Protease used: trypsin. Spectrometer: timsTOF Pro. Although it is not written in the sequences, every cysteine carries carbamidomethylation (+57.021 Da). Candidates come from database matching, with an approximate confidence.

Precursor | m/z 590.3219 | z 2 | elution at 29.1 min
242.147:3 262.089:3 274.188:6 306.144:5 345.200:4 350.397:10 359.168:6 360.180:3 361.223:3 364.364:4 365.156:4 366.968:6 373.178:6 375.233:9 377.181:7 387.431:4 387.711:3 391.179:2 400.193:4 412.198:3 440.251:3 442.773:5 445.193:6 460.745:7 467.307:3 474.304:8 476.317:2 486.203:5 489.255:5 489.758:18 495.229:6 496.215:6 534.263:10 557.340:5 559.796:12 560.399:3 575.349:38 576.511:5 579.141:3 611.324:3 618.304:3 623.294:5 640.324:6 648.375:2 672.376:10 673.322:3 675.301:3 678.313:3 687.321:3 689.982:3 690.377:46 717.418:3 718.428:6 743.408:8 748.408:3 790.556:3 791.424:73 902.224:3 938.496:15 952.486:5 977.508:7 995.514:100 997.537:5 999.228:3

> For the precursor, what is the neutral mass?
1178.629 Da, obtained as 2 × (m/z − 1.00728).

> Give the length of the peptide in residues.
11 residues in total.

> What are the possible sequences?
1. ALGFTDTVTVR 99%

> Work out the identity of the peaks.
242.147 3 b3
262.089 3 ?
274.188 6 y2
306.144 5 GFT internal
345.200 4 ?
350.397 10 ?
359.168 6 ?
360.180 3 ?
361.223 3 ?
364.364 4 ?
365.156 4 ?
366.968 6 ?
373.178 6 ?
375.233 9 y3
377.181 7 ?
387.431 4 ?
387.711 3 ?
391.179 2 ?
400.193 4 ?
412.198 3 ?
440.251 3 ?
442.773 5 ?
445.193 6 ?
460.745 7 y8-H2O++
467.307 3 ?
474.304 8 y4
476.317 2 ?
486.203 5 ?
489.255 5 y9-H2O++
489.758 18 ?
495.229 6 ?
496.215 6 ?
534.263 10 ?
557.340 5 y5-H2O
559.796 12 ?
560.399 3 ?
575.349 38 y5
576.511 5 ?
579.141 3 ?
611.324 3 ?
618.304 3 ?
623.294 5 ?
640.324 6 ?
648.375 2 ?
672.376 10 y6-H2O
673.322 3 ?
675.301 3 ?
678.313 3 ?
687.321 3 ?
689.982 3 ?
690.377 46 y6
717.418 3 ?
718.428 6 ?
743.408 8 ?
748.408 3 ?
790.556 3 ?
791.424 73 y7
902.224 3 ?
938.496 15 y8
952.486 5 ?
977.508 7 y9-H2O
995.514 100 y9
997.537 5 ?
999.228 3 ?

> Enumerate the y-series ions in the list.
y2, y3, y4, y5, y6, y7, y8 and y9.